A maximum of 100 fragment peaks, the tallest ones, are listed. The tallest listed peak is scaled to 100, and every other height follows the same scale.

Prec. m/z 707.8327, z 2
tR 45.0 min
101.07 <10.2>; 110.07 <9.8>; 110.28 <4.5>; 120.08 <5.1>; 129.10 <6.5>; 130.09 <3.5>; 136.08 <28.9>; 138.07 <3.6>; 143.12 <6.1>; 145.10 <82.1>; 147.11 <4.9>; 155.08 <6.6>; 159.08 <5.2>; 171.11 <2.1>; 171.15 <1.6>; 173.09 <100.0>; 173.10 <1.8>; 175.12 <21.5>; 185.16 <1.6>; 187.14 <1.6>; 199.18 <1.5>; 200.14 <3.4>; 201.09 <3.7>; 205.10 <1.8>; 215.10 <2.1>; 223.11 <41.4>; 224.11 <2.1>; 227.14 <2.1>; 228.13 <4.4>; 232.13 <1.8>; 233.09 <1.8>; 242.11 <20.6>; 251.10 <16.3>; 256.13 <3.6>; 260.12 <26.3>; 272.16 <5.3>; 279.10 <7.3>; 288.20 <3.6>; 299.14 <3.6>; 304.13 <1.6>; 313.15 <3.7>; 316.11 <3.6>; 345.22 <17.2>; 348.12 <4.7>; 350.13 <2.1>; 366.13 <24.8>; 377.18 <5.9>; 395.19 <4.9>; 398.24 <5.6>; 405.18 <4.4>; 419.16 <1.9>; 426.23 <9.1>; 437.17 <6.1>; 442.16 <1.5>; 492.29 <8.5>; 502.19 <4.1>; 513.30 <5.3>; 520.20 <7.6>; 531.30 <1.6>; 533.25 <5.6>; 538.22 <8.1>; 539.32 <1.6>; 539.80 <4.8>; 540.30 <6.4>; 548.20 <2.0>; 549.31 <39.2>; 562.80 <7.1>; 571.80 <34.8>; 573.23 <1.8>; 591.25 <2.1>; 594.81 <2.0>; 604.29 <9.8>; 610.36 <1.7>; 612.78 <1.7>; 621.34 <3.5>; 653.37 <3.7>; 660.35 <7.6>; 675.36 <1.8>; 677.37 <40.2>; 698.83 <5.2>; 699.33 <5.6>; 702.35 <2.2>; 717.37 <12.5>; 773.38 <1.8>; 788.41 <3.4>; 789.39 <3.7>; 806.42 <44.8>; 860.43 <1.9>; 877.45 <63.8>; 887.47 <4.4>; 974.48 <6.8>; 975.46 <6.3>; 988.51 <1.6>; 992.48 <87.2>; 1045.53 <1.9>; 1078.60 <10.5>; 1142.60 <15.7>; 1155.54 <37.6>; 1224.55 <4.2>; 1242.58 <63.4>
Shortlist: {"TASYDAEQGFGLR": "confident"}
Formula: C61H91N17O22; Theoretical neutral mass: 1413.6525 Da; Precursor error: -1.1 ppm; Share of listed intensity explained: 78%; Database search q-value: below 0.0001; Organism: Paracoccus denitrificans; Neutral mass: 1413.651 Da; Order not fixed by the main ion series: T1-A2
Interpreted peaks: {"b2": 173.09, "y9": 992.48, "a2": 145.10, "y8": 877.45, "y11": 1242.58, "y7": 806.42, "internal SY-28": 223.11, "y6": 677.37, "y5": 549.31, "y10": 1155.54, "imm(Y)": 136.08, "b3": 260.12, "internal SYD": 366.13, "y1": 175.12, "b3-18": 242.11, "y3": 345.22, "internal SY": 251.10, "imm(Q)": 101.07, "y4": 492.29, "b5": 538.22, "b5-18": 520.20, "y6-17": 660.35, "internal YD": 279.10, "y9-18": 974.48, "b2-18": 155.08, "y9-17": 975.46, "internal GL-28": 143.12, "internal ASYD": 437.17, "p-18^2+i": 699.33, "p-18^2": 698.83, "internal AS": 159.08, "imm(F)": 120.08, "internal SYD-18": 348.12, "b4-18": 405.18, "internal AE": 201.09, "y7-17": 789.39, "internal DAE": 316.11, "y2": 288.20, "y7-18": 788.41, "internal GL": 171.11, "b6-18": 591.25, "internal YDA": 350.13, "y8-17": 860.43, "internal SY-18": 233.09, "a3": 232.13, "internal GF": 205.10, "y11-18^2": 612.78}
Probable co-eluting peptide: TAVPGTGIIAGGPM(ox)R, 2+, precursor 707.38. Ions: b3 272.16, b5 426.23, y5 533.25, y6 604.29, y7 717.37, y12 1142.60

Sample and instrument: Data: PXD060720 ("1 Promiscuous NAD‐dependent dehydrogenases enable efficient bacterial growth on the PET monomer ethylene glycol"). Sample source (organism): Paracoccus denitrificans SD1. The sample: material: cells. The digesting enzyme was trypsin. Instrument: Orbitrap Exploris 480; fragmentation: HCD.